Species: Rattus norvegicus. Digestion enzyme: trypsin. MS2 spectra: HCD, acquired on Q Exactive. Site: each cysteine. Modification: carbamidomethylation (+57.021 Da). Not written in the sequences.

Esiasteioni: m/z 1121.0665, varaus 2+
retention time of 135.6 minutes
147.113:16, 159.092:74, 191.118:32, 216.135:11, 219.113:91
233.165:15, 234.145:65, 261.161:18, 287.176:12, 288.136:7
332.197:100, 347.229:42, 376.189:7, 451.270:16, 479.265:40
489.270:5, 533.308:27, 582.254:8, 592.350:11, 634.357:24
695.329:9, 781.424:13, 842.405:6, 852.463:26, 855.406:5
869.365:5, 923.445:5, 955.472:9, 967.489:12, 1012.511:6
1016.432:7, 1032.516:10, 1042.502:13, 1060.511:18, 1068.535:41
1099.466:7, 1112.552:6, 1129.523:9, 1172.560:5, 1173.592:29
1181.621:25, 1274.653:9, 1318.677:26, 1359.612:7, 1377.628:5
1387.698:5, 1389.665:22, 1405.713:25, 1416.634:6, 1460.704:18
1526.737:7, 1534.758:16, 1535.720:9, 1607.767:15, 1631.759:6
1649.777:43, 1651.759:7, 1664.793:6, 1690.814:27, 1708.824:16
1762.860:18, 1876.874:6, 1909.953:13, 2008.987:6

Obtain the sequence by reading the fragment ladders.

Converting the precursor at m/z 1121.0665 (2+) to neutral mass gives 2240.118 Da.

The y ions, taken from the C-terminus, build up from water plus a proton (19.018):
y1 147.113: +128.095 = K
y2 234.145: +87.032 = S
y3 347.229: +113.084 = L/I
y4 533.308: +186.079 = W
y5 634.357: +101.049 = T
y6 781.424: +147.067 = F
y7 852.463: +71.039 = A
y8 967.489: +115.026 = D
y9 1068.535: +101.046 = T
y10 1181.621: +113.086 = L/I
y11 1318.677: +137.056 = H
y12 1405.713: +87.036 = S
y13 1534.758: +129.045 = E
y14 1649.777: +115.019 = D
y15 1762.860: +113.083 = L/I
MH+ - last y ion: 478.27 = residues not identified by this step

The b ladder begins at 1.007 (a proton) and is read from the N-terminus:
b2 219.113: +218.106 = a gap that may be A + F (this step gives no order)
b3 332.197: +113.084 = L/I
b4 479.265: +147.068 = F
b5 592.350: +113.085 = L/I
b ion 923.445: +331.095 = residues not identified by this step
b ion 1060.511: +137.066 = H
b ion 1173.592: +113.081 = L/I
b ion 1274.653: +101.061 = T
b ion 1389.665: +115.012 = D
b ion 1460.704: +71.039 = A
b ion 1607.767: +147.063 = F
b ion 1708.824: +101.057 = T

Together the steps give <gap 218.106>LFLDESHLTDAFTWLSK, with each open stretch written as its mass. Any L could be I.

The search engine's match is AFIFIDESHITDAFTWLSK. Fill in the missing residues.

218.106 = AF (calculated 218.106)
The whole peptide comes to 2240.115 Da, against 2240.118 measured.

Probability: 0.99
What each peak is: 147.113 y1; 159.092 imm. W; 191.118 a2; 216.135 y2-H2O; 219.113 b2; 233.165 internal FI-CO; 234.145 y2; 261.161 internal FI; 288.136 internal TW; 332.197 b3; 347.229 y3; 376.189 internal FID; 451.270 a4; 479.265 b4; 489.270 internal IFID; 533.308 y4; 592.350 b5; 634.357 y5; 781.424 y6; 852.463 y7; 923.445 b8; 955.472 y16(2+); 967.489 y8; 1032.516 a9; 1042.502 b9-H2O; 1060.511 b9; 1068.535 y9; 1112.552 precursor-NH3(2+); 1173.592 b10; 1181.621 y10; 1274.653 b11; 1318.677 y11; 1387.698 y12-H2O; 1389.665 b12; 1405.713 y12; 1460.704 b13; 1534.758 y13; 1607.767 b14; 1631.759 y14-H2O; 1649.777 y14; 1690.814 b15-H2O; 1708.824 b15; 1762.860 y15; 1876.874 b16-H2O